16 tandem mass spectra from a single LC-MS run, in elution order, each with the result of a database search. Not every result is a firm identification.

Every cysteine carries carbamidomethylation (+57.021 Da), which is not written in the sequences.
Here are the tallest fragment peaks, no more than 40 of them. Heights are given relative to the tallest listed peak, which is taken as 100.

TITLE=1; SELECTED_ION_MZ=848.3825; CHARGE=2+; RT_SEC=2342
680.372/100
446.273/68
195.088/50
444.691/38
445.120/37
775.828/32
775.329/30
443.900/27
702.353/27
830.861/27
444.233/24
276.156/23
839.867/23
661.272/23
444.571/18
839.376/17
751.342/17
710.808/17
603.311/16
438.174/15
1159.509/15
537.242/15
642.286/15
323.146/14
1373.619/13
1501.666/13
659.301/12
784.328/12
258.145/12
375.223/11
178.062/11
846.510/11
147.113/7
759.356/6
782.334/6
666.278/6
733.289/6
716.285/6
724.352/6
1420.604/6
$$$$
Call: GHQDVEAAQAEYVEK and a sodium ion in place of a proton (+21.982 Da), position not fixed by the fragments - 0.90
Peak assignments:
y1 147.113
b2 195.088
y2-H2O 258.145
y2 276.156
b3 323.146
y3 375.223
b4 438.174
b5 537.242
b12++ 661.272
b6 666.278
b13++ 710.808
y13++ 751.342
b14++ 775.329
b14++ isotope 775.828
prec-H2O++ 839.376
prec-NH3++ 839.867
y12 1373.619
b13 1420.604
y13 1501.666

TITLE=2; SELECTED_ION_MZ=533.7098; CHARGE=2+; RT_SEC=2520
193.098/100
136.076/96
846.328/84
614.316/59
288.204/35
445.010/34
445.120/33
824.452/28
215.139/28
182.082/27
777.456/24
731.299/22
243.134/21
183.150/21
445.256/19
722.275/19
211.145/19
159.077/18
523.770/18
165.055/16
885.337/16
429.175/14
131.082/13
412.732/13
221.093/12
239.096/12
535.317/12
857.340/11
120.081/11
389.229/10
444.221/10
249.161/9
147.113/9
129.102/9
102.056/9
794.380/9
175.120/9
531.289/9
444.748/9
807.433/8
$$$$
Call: GYDDRDYY - 0.95
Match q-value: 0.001
Peak assignments:
Y immonium 136.076
y1 182.082
a2 193.098
b2 221.093
b6 722.275
y5 731.299
y6 846.328
a7 857.340
b7 885.337

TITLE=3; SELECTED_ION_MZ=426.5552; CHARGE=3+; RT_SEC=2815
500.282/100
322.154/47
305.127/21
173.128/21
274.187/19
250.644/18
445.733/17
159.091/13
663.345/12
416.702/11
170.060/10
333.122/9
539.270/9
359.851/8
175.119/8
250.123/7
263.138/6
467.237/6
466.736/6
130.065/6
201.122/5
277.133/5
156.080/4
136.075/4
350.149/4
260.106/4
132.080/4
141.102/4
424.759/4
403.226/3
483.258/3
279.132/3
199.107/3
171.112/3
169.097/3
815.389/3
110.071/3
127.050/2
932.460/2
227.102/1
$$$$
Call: none found

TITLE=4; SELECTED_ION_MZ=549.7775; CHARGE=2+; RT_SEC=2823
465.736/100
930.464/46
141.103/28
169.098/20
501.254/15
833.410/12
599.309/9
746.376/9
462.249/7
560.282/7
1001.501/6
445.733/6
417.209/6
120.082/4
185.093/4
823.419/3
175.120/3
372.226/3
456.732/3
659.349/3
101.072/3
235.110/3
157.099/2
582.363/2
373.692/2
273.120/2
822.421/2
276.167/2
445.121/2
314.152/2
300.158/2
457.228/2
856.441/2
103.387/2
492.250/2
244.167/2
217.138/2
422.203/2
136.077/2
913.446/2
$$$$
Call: PAPSFHWTR - 0.99
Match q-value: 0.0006
Peak assignments:
F immonium 120.082
a2 141.103
PS-CO internal 157.099
b2 169.098
y1 175.120
PS internal 185.093
SF internal 235.110
y2 276.167
y4++ 300.158
y5++ 373.692
y6++ 417.209
y7-H2O++ 456.732
y3 462.249
y7++ 465.736
y8-H2O++ 492.250
y8++ 501.254
y4 599.309
y5 746.376
y6 833.410
y7 930.464
y8 1001.501

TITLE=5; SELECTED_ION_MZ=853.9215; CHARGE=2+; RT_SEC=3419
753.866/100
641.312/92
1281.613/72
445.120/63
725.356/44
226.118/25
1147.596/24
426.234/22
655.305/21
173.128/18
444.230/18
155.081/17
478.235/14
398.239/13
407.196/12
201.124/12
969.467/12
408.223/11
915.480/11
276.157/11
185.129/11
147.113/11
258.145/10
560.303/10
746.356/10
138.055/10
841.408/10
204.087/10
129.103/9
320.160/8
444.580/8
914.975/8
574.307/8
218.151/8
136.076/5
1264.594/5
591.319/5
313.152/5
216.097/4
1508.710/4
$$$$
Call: SIGPAPSQQSYLAMEK - 0.99
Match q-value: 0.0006
Peak assignments:
y1-H2O 129.103
Y immonium 136.076
y1 147.113
GP internal 155.081
a2 173.128
LA internal 185.129
b2 201.124
SQ internal 216.097
GPA internal 226.118
b3 258.145
y2 276.157
PSQ internal 313.152
a5 398.239
y3 407.196
b5-H2O 408.223
b5 426.234
y4 478.235
y5 591.319
y11++ 641.312
y13++ 725.356
y14++ 753.866
y7 841.408
y8 969.467
y11-NH3 1264.594
y11 1281.613

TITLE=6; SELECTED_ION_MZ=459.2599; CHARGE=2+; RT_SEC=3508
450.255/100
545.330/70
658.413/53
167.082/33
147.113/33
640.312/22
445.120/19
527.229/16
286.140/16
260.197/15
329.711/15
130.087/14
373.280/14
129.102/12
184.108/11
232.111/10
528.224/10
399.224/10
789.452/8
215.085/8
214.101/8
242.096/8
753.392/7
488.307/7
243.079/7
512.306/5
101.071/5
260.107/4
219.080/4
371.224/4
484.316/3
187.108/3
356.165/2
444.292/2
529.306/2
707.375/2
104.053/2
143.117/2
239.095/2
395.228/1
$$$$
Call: QMLGDLIK - 0.99
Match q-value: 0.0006
Peak assignments:
a1 101.071
M immonium 104.053
y1-H2O 129.102
y1-NH3 130.087
y1 147.113
a2 232.111
b2-H2O 242.096
b2-NH3 243.079
b2 260.107
y2 260.197
LGD internal 286.140
y6++ 329.711
b3-NH3 356.165
y3 373.280
y7++ 395.228
LGDL internal 399.224
prec-H2O++ 450.255
y4 488.307
b5-H2O 527.229
y5 545.330
b6-H2O 640.312
y6 658.413
b7-H2O 753.392
y7 789.452

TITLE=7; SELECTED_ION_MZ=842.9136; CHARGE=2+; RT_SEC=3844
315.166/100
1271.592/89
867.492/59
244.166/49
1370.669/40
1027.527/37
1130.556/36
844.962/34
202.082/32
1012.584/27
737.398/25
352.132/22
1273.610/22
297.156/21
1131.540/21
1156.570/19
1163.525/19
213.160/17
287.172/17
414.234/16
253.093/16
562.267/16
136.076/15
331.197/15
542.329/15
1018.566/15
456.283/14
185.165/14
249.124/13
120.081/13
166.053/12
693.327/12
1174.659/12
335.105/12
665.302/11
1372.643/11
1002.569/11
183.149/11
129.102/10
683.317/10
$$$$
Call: NSLVDECPLDQGLPK - 0.99
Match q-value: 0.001
Peak assignments:
y1-H2O 129.102
LV-CO internal 185.165
b2 202.082
LV internal 213.160
y2 244.166
a3 287.172
b3-H2O 297.156
b3 315.166
b4 414.234
y5 542.329
y8 867.492
y9 1027.527
y10 1156.570
y11 1271.592
y12 1370.669

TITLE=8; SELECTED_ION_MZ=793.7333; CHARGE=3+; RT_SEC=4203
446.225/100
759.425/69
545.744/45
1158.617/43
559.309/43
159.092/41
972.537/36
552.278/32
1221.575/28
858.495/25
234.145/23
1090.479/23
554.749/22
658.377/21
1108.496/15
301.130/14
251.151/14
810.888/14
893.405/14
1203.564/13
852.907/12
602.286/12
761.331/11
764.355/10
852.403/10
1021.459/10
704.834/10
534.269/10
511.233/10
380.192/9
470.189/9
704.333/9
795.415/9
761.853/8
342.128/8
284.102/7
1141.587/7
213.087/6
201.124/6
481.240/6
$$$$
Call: IHETAPDEQSIWNVTVLPN(deam)SK - 0.98
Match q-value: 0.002
Peak assignments:
W immonium 159.092
SI internal 201.124
PD internal 213.087
y2 234.145
b2 251.151
WN internal 301.130
PDE internal 342.128
b3 380.192
y4 446.225
PDEQ internal 470.189
b4 481.240
b9++ 511.233
b5-H2O 534.269
b10-H2O++ 545.744
b5 552.278
b10++ 554.749
y5 559.309
b11-H2O++ 602.286
y6 658.377
b12++ 704.333
b12++ isotope 704.834
y7 759.425
b7 764.355
b14++ 810.888
b15-H2O++ 852.403
b15-H2O++ isotope 852.907
y8 858.495
b8 893.405
y9 972.537
b9 1021.459
b10-H2O 1090.479
b10 1108.496
y10-NH3 1141.587
y10 1158.617
b11-H2O 1203.564
b11 1221.575

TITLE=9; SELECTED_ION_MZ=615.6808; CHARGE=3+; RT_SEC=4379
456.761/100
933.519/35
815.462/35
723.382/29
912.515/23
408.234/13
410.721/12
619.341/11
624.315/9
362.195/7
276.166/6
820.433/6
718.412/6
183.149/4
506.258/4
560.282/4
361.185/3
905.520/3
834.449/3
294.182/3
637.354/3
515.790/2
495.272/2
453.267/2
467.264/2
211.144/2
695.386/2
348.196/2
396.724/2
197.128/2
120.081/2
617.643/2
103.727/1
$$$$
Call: PLFHEVPIPPVITETR - 0.99
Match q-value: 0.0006
Peak assignments:
F immonium 120.081
a2 183.149
VP internal 197.128
b2 211.144
y2 276.166
PPV internal 294.182
b6++ 362.195
y7++ 408.234
b7++ 410.721
y8++ 456.761
b8++ 467.264
b4 495.272
y4 506.258
b9++ 515.790
y5 619.341
b5 624.315
PPVITE internal 637.354
a6 695.386
y6 718.412
b6 723.382
y7 815.462
b7 820.433
a8 905.520
y8 912.515
b8 933.519

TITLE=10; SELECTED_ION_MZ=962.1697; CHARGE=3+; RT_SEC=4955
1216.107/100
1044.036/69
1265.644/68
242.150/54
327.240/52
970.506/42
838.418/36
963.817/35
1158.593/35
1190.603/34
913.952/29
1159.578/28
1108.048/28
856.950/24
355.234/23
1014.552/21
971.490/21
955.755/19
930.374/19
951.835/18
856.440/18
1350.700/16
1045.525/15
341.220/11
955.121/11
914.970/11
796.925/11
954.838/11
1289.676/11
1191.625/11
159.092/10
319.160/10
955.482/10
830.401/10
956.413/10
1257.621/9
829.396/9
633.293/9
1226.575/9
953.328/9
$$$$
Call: LAGIVDTQFIDENPELFQLRPAQNR - 0.90
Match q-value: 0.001
Peak assignments:
b3 242.150
a4 327.240
AGIV internal 341.220
b4 355.234
y14++ 856.440
y14++ isotope 856.950
y15++ 913.952
y16++ 970.506
y17++ 1044.036
y19++ 1158.593
b21-NH3++ 1190.603
y20++ 1216.107
y21++ 1265.644
b23-H2O++ 1289.676
y23++ 1350.700

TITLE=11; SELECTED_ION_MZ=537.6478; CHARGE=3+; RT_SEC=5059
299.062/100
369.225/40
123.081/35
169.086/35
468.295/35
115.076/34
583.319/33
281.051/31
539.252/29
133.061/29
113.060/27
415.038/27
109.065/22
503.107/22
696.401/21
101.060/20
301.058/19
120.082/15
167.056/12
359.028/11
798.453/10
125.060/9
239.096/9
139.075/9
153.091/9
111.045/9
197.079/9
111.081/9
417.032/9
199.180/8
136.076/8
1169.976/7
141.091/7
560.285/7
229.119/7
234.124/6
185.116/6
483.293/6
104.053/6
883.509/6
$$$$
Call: LLANAFVSVLDVPPR - 0.90
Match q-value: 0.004
Peak assignments:
F immonium 120.082
y3++ 185.116
a2 199.180
y3 369.225
y4 468.295
b5 483.293
y5 583.319
y6 696.401
b8-H2O 798.453

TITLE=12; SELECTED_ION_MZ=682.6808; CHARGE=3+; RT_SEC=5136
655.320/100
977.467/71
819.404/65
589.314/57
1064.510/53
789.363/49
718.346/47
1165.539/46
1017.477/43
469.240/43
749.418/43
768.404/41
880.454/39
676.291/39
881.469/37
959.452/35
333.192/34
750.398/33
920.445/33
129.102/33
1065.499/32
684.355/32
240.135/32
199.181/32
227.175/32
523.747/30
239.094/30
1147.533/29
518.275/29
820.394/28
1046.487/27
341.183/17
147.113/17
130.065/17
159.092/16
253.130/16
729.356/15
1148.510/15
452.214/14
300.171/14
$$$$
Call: QTAM(ox)PAISVLDLLQDEER selected as M+1 - 0.60
Peak assignments:
y5 676.291
b7 729.356
y6 789.363
y8 1017.477

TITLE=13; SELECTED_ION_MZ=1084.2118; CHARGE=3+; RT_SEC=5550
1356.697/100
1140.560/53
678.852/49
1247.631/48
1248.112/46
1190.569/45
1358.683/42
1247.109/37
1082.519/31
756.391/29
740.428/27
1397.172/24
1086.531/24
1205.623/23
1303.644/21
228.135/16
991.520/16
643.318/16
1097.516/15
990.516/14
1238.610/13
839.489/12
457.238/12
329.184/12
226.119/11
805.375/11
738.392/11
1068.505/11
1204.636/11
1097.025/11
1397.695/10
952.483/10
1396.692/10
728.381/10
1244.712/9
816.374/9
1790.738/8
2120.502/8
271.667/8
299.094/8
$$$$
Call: NITQIAVVMGSCTAGGAYVPAMADENIIVQR selected as M+1 - 0.90
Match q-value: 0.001
Peak assignments:
b2 228.135
b3 329.184
b4 457.238
y12++ 678.852
y13++ 728.381
b7 740.428
b8 839.489
y20++ 1068.505
y22++ 1140.560
y12 1356.697
y27++ 1397.172

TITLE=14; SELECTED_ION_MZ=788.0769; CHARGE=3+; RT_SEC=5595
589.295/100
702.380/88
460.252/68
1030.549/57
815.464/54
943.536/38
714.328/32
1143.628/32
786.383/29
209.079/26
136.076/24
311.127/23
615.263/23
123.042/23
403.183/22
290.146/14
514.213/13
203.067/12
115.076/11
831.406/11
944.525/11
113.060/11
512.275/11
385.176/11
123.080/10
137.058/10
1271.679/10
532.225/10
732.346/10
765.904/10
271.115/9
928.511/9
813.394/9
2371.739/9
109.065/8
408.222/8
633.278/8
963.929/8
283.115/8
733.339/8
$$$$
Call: SDVTETVVTGTQLSQLIEGLDR selected as M+1 - 0.99
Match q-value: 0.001
Peak assignments:
b2 203.067
y2 290.146
b4-H2O 385.176
b4 403.183
y4 460.252
b5-H2O 514.213
b5 532.225
y5 589.295
b6-H2O 615.263
b6 633.278
y6 702.380
b7-H2O 714.328
b7 732.346
y14++ 765.904
b8-H2O 813.394
y7 815.464
b8 831.406
y8 943.536
y9 1030.549
y10 1143.628
y11 1271.679

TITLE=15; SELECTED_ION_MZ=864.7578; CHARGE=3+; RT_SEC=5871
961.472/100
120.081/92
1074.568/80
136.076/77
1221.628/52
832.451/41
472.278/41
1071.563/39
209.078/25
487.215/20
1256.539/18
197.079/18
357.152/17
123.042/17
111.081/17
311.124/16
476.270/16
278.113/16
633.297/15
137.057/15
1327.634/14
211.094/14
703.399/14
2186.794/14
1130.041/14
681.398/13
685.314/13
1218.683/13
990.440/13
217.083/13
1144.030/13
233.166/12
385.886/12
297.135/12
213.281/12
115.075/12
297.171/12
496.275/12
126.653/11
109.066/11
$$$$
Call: SEGYNDLSLYNLFLEENISELK selected as M+2 - 0.90
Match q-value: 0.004
Peak assignments:
F immonium 120.081
Y immonium 136.076
b2 217.083
YN internal 278.113
y4 476.270
y6 703.399
y7 832.451
y8 961.472
y9 1074.568
y10 1221.628
b11 1256.539

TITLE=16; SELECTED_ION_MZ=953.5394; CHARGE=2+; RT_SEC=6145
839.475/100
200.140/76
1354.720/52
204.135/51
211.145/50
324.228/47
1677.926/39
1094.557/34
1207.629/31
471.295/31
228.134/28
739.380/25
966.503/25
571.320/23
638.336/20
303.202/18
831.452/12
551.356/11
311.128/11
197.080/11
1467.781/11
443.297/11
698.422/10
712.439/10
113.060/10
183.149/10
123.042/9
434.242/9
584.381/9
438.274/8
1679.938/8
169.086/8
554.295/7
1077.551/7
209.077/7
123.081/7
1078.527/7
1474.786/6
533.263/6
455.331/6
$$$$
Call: NIPLLFLQNITGFMVGK selected as M+1 - 0.99
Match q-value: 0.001
Peak assignments:
IP-CO internal 183.149
a2 200.140
y2 204.135
IP internal 211.145
b2 228.134
y3 303.202
IPL internal 324.228
y4 434.242
b4 438.274
PLLF internal 471.295
b5 551.356
PLLFL internal 584.381
y6 638.336
b6 698.422
PLLFLQ internal 712.439
y7 739.380
y15++ 839.475
y9 966.503
y10-NH3 1077.551
y10 1094.557
y11 1207.629
y12 1354.720
y13 1467.781
y15 1677.926

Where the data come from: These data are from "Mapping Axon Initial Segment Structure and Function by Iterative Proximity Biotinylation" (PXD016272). The sample comes from Rattus norvegicus. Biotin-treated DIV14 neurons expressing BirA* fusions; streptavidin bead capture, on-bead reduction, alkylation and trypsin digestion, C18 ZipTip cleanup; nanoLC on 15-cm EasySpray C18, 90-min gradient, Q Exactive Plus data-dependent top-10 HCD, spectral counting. Recorded for this sample: strain: Sprague-Dawley; material: primary hippocampal neurons; extract: streptavidin pull-down of biotinylated proteins. Proteolytic enzyme: trypsin. The data were collected using HCD fragmentation.